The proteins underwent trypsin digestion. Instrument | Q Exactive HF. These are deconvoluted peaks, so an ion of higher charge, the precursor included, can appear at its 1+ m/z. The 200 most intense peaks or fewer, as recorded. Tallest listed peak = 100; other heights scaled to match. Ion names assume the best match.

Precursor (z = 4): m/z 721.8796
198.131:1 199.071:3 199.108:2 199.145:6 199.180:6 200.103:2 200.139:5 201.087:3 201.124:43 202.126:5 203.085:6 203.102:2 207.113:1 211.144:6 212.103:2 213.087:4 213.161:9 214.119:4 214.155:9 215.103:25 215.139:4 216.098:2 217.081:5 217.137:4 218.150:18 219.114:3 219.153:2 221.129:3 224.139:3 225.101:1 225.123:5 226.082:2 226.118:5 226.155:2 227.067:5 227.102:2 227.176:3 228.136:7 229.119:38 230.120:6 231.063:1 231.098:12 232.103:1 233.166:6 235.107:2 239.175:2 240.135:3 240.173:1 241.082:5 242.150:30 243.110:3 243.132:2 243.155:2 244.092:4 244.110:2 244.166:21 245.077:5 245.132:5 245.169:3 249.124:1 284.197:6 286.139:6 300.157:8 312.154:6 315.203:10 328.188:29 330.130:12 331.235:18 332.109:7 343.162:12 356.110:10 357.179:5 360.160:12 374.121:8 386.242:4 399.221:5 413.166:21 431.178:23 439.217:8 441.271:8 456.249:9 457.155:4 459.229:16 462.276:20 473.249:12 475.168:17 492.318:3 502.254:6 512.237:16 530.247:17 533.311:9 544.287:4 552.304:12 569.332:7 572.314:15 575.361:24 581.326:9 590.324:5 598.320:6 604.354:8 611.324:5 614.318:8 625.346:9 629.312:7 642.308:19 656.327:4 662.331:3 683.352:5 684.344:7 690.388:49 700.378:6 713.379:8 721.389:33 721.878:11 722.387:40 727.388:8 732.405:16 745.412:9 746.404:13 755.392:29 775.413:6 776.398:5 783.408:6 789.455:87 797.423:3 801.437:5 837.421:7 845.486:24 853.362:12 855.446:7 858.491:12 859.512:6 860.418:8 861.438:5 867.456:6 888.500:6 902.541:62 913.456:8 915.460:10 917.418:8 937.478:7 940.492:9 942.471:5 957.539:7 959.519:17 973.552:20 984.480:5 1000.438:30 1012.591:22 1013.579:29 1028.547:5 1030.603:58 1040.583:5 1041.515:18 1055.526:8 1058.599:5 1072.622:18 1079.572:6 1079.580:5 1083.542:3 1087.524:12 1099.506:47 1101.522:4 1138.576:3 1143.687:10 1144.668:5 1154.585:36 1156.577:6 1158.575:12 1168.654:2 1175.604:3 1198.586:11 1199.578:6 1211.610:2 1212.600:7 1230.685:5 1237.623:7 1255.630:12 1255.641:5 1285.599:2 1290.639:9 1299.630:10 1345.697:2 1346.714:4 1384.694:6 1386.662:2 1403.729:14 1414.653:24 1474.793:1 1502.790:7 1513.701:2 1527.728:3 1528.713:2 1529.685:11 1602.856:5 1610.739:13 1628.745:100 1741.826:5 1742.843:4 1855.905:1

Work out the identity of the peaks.
218.150: y2 +AK
331.235: y3 +I
462.276: y4 +M
575.361: y5 +L
690.388: y6 +D
789.455: y7 +V
902.541: y8 +I
1030.603: y9 +Q
1143.687: y10 +I
215.103: b2 +VD
330.130: b3 +D
431.178: b4 +T
530.247: b5 +V
629.312: b6 +V
1154.585: b10
1255.630: b11 +T
1628.745: b14 +EED
1741.826: b15 +I
200.139: y2-H2O
201.124: y2-NH3
1012.591: y9-H2O
1013.579: y9-NH3
413.166: b4-H2O
512.237: b5-H2O
1237.623: b11-H2O
1610.739: b14-H2O
502.254: a5
721.878: p^4+
199.071: int DT-H2O
199.145: int VV
199.180: int II-CO
203.102: int TE-CO
213.087: int TE-H2O
213.161: int IV
214.155: int QL-CO
215.139: int LT
217.081: int DT
217.137: int LM-CO
227.067: int ED-H2O
227.176: int II
229.119: int DI
231.063: int DD
231.098: int TE
242.150: int QL
245.077: int ED
245.132: int LM
328.188: int IVD
332.109: int DDT
356.110: int EED-H2O
360.160: int DLM
374.121: int EED
441.271: int IVDL
456.249: int QIVD
459.229: int VDLM
475.168: int TEED
202.126: y2-NH3 isotope
219.153: y2 isotope
230.120: int DI isotope
232.103: int TE isotope
243.155: int QL isotope
1742.843: b15 isotope

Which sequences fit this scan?
VDDTVVFHQLTEEDIIQIVDLMIAK, probability 99%

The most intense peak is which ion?
The peak at m/z 1628.745 comes from b14, that is, the first 14 residues (VDDTVVFHQLTEED), charge 1+.